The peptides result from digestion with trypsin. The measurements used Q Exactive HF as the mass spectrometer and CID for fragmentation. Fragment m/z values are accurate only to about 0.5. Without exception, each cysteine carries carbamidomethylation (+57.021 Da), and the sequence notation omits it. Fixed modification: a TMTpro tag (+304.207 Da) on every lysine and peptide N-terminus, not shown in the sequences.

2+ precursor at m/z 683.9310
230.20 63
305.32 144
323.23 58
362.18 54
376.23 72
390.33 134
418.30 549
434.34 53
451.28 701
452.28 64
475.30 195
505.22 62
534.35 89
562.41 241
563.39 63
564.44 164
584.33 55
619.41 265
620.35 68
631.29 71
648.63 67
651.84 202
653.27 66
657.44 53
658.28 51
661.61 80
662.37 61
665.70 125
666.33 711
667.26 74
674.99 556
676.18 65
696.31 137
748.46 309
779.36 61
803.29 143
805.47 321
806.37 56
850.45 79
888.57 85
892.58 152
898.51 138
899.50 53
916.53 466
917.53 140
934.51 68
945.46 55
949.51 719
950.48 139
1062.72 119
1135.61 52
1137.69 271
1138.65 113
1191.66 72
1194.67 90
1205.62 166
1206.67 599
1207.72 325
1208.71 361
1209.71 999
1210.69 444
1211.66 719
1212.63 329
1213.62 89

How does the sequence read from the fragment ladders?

From precursor m/z 683.9310 and charge 2+, the neutral mass comes to 1365.847 Da.

The y ions, taken from the C-terminus, build up from water plus a proton (19.018):
y1 451.28: +432.26 = K(+304.21)
y2 564.44: +113.16 = L/I
y4 748.46: +184.02 = a gap consistent with A + L/I, or P + S
y5 805.47: +57.01 = G
y6 892.58: +87.11 = S
y7 949.51: +56.93 = G
Last y ion to MH+: 417.34 = L/I with the terminal +304.21

b ladder (N-terminus first), start = proton (1.007):
b1 418.30: +417.29 = L/I with the terminal +304.21
b2 475.30: +57.00 = G
b3 562.41: +87.11 = S
b4 619.41: +57.00 = G
b? 916.53: +297.12 = a gap consistent with C(+57.02) + H
MH+ minus water minus the last b ion: 432.31 = K(+304.21)

Sequence with mass gaps: LGSG[gap 184.02]LK. L stands for leucine or isoleucine, which have the same mass.

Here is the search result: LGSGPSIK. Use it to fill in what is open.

PS accounts for the 184.02 gap (calc. 184.085).
Its calculated mass is 1365.848 Da, and the precursor gives 1365.847.

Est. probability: 99%
Annotation:
- 390.33: a1+
- 418.30: b1+
- 434.34: y1-NH3+
- 451.28: y1+
- 452.28: y1+ isotope
- 475.30: b2+
- 534.35: a3+
- 562.41: b3+
- 563.39: b3+ isotope
- 564.44: y2+
- 619.41: b4+
- 620.35: b4+ isotope
- 674.99: prec-H2O++
- 748.46: y4+
- 805.47: y5+
- 806.37: y5+ isotope
- 888.57: a7+
- 892.58: y6+
- 898.51: b7-H2O+
- 899.50: b7-H2O+ isotope
- 916.53: b7+
- 917.53: b7+ isotope
- 949.51: y7+
- 950.48: y7+ isotope